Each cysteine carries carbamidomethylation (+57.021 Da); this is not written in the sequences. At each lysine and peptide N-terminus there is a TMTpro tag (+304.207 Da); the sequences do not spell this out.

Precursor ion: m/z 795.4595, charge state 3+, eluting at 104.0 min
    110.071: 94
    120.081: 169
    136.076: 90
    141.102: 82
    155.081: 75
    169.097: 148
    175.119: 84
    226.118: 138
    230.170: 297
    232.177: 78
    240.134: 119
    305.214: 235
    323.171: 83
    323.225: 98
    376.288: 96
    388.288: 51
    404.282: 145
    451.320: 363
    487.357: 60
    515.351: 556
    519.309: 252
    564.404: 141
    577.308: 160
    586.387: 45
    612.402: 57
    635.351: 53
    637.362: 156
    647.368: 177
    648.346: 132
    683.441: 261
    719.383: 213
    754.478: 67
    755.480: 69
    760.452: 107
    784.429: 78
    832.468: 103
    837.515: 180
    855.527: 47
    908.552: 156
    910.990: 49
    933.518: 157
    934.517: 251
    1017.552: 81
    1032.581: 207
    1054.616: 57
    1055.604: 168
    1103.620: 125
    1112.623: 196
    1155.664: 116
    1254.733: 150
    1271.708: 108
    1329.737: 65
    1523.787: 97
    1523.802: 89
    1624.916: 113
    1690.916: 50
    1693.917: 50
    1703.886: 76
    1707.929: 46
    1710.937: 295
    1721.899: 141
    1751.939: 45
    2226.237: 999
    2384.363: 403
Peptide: not identified
Precursor neutral mass: 2383.357 Da

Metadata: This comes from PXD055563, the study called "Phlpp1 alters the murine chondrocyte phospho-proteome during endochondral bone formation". Biological source: Mus musculus. Experimental condition: material: chondrocytes; extract: total protein (unenriched); fraction: 10. Enzyme used for proteolysis: trypsin. Measured on Orbitrap Fusion Lumos.